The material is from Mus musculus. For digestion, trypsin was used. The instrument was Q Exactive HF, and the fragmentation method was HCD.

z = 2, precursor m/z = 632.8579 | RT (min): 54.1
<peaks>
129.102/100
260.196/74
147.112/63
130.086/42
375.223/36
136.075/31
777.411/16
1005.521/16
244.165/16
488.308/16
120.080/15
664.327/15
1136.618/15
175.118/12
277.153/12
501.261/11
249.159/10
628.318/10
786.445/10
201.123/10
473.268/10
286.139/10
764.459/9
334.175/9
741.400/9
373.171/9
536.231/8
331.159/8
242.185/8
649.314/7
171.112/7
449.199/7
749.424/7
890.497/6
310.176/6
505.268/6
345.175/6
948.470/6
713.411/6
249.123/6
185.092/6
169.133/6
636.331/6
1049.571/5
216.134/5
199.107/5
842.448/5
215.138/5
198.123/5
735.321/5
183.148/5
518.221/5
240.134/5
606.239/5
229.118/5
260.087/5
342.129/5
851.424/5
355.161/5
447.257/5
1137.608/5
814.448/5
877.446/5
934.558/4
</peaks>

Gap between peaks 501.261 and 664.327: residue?
The distance between the peaks is 163.066, which fits the residue mass of tyrosine (Y), 163.063.

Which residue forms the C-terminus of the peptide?
Lysine, written K.

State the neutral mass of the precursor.
1263.701 Da [(m/z − 1.00728) × 2].

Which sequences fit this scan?
KSDGIYIIN(deam)LK
Match probability: 0.99

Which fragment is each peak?
129.102: y1-H2O
260.196: y2
147.112: y1
130.086: y1-NH3
375.223: y3
136.075: Y immonium
777.411: b7
1005.521: b9
488.308: y4
664.327: b6
1136.618: y10
277.153: internal IY
501.261: b5
249.159: internal IY-CO
201.123: internal IN(deam)-CO
473.268: a5
286.139: internal DGI
764.459: y6
334.175: internal GIY
373.171: internal SDGI
331.159: b3
242.185: y2-H2O
171.112: internal GI
449.199: internal DGIY
890.497: b8
636.331: a6
216.134: b2
199.107: b2-NH3
198.123: b2-H2O
229.118: internal IN(deam)
260.087: internal SDG
447.257: internal GIYI
934.558: y8